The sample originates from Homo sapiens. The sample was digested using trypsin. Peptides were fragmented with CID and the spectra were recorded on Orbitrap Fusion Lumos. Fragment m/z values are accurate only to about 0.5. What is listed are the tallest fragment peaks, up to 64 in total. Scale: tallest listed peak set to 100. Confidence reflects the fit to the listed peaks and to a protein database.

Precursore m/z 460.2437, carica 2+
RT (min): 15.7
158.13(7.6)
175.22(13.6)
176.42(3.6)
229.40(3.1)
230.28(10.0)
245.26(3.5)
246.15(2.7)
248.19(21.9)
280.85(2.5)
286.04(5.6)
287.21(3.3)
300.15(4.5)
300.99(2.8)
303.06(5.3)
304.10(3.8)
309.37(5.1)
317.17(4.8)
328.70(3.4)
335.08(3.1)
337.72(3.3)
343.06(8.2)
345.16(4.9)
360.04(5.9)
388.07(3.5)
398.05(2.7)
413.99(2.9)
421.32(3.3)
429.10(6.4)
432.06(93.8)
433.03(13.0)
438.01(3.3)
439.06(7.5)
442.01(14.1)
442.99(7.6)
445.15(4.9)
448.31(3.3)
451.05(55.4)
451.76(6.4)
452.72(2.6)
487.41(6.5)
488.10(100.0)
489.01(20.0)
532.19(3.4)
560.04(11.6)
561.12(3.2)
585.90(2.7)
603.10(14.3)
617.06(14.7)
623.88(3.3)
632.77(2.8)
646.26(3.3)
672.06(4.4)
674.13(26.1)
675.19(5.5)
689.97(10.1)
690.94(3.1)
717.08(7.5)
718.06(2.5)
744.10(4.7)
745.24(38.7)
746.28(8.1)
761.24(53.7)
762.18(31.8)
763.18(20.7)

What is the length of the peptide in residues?
Its length is 8 residues.

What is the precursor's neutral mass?
In daltons, 918.473, from (m/z − 1.00728) × 2.

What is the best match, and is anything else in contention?
(tmt)-SDGAGGAR (confidence 99%)

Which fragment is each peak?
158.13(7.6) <?>
175.22(13.6) <?>
176.42(3.6) <?>
229.40(3.1) <?>
230.28(10.0) <?>
245.26(3.5) <?>
246.15(2.7) <?>
248.19(21.9) <?>
280.85(2.5) <?>
286.04(5.6) <?>
287.21(3.3) <?>
300.15(4.5) <?>
300.99(2.8) <?>
303.06(5.3) <y3>
304.10(3.8) <?>
309.37(5.1) <?>
317.17(4.8) <b1>
328.70(3.4) <?>
335.08(3.1) <?>
337.72(3.3) <?>
343.06(8.2) <y4-NH3>
345.16(4.9) <?>
360.04(5.9) <y4>
388.07(3.5) <?>
398.05(2.7) <?>
413.99(2.9) <?>
421.32(3.3) <?>
429.10(6.4) <?>
432.06(93.8) <b2>
433.03(13.0) <b2 isotope>
438.01(3.3) <?>
439.06(7.5) <?>
442.01(14.1) <?>
442.99(7.6) <?>
445.15(4.9) <?>
448.31(3.3) <?>
451.05(55.4) <parent-H2O++>
451.76(6.4) <?>
452.72(2.6) <?>
487.41(6.5) <?>
488.10(100.0) <y6>
489.01(20.0) <?>
532.19(3.4) <?>
560.04(11.6) <b4>
561.12(3.2) <b4 isotope>
585.90(2.7) <?>
603.10(14.3) <y7>
617.06(14.7) <b5>
623.88(3.3) <?>
632.77(2.8) <?>
646.26(3.3) <?>
672.06(4.4) <?>
674.13(26.1) <b6>
675.19(5.5) <b6 isotope>
689.97(10.1) <?>
690.94(3.1) <?>
717.08(7.5) <?>
718.06(2.5) <?>
744.10(4.7) <?>
745.24(38.7) <b7>
746.28(8.1) <b7 isotope>
761.24(53.7) <?>
762.18(31.8) <?>
763.18(20.7) <?>

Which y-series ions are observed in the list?
y3, y4, y6 and y7.

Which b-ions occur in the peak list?
b1, b2, b4, b5, b6 and b7.

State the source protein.
La-related protein 1 (LARP1, Q6PKG0), residues 327 to 334.

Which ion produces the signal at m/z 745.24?
The ion at m/z 745.24 is b7, corresponding to the first 7 residues (SDGAGGA), charge 1+.